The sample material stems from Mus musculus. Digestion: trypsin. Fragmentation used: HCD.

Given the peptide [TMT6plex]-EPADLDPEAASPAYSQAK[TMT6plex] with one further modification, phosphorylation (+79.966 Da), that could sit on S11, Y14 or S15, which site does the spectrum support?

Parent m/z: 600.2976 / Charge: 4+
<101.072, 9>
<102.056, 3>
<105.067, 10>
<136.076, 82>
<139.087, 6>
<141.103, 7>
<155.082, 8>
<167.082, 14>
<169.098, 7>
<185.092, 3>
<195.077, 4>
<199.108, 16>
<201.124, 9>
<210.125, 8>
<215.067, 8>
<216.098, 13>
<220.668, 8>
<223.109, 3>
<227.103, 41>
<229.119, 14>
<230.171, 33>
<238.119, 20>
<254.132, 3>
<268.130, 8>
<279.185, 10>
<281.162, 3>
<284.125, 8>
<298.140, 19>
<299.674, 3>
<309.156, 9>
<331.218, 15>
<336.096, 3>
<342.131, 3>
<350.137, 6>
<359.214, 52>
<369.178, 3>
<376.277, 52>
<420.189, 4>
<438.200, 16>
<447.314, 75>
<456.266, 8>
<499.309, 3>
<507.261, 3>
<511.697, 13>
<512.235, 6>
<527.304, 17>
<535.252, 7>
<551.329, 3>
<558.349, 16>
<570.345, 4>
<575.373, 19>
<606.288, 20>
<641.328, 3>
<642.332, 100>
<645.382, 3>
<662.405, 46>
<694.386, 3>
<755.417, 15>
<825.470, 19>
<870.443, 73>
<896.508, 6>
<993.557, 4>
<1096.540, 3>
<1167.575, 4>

The modification is on S11: [TMT6plex]-EPADLDPEAAS[Phospho]PAYSQAK[TMT6plex]. Ion(s) y5 at 825.470, y6 at 896.508 and y7 at 993.557: match for S11, no match for Y14. The evidence from y4 at 662.405, y5 at 825.470 and y6 at 896.508 fits S11 and not S15.

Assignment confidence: 0.99
Marked peaks:
101.072 imm(Q)
102.056 imm(E)
136.076 imm(Y)
141.103 int. PA-CO
169.098 int. PA
199.108 int. PE-CO
201.124 int. DL-CO
216.098 int. SQ
227.103 int. PE
229.119 int. DL
230.171 tag ion
284.125 int. PAD
298.140 int. PEA
331.218 a1
336.096 int. AS[Phospho]P
342.131 int. DPE
359.214 b1
369.178 int. PEAA
376.277 y1
447.314 y2
456.266 b2
499.309 a3
512.235 int. PADLD
527.304 b3
558.349 y3-NH3
575.373 y3
642.332 b4
645.382 y4-NH3
662.405 y4
755.417 b5
825.470 y5
870.443 b6
896.508 y6
993.557 y7
1096.540 b8
1167.575 b9